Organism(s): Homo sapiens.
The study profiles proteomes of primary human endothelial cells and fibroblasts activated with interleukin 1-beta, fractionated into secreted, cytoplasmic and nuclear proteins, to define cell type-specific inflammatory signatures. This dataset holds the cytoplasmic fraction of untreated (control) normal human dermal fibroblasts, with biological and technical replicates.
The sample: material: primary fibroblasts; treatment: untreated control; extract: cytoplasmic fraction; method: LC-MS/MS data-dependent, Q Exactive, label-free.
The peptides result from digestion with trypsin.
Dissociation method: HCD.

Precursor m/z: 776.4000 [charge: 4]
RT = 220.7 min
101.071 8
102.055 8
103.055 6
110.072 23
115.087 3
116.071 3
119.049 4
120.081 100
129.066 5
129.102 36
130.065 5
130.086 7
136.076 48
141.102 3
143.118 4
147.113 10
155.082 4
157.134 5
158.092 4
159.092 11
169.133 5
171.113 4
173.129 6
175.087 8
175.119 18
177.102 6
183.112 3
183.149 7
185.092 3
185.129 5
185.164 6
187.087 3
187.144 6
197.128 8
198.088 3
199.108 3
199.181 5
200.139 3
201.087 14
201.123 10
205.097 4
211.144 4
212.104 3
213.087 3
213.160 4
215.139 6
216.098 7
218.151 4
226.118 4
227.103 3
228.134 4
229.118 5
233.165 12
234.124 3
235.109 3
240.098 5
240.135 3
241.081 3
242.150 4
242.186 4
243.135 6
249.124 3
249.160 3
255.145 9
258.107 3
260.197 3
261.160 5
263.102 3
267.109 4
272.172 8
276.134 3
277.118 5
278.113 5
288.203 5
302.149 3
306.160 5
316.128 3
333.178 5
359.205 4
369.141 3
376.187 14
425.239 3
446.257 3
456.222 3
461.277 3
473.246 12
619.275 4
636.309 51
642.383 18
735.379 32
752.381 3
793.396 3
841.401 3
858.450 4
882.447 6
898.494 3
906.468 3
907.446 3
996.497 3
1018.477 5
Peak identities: 101.071 is Imm-Q, 102.055 is Imm-E, 120.081 is Imm-F, 136.076 is Imm-Y, 158.092 is y1-17, 159.092 is Imm-W, 175.119 is y1, 185.092 is int(SP), 201.123 is int(DI-28), 215.139 is int(EL-28), 229.118 is int(DI), 233.165 is a2, 235.109 is int(FD-28), 240.098 is int(EQ-18), 242.186 is int(IK), 243.135 is int(EL), 255.145 is y2-17, 258.107 is int(EQ), 261.160 is b2, 263.102 is int(FD), 272.172 is y2, 278.113 is int(YN), 316.128 is int(WE), 359.205 is y3, 376.187 is b3, 456.222 is y4-17, 473.246 is y4, 636.309 is y5, 735.379 is y6, 858.450 is b14^2, 882.447 is y7, 996.497 is y8
Proposed peptide: IFDIKDGKLLWEQELYNNFVYNSPR picked at isotope +1 - very likely
Modifications: none
Elemental formula: C145H213N35O41
Theoretical neutral mass: 3100.5658 Da
Intensity explained: 53%
Cleavages seen: 11 of 24
Protein match: Actin nucleation-promoting factor WASL (WASL, O00401)
Species: Homo sapiens
Measured neutral mass: 3101.571 Da (M+1 peak)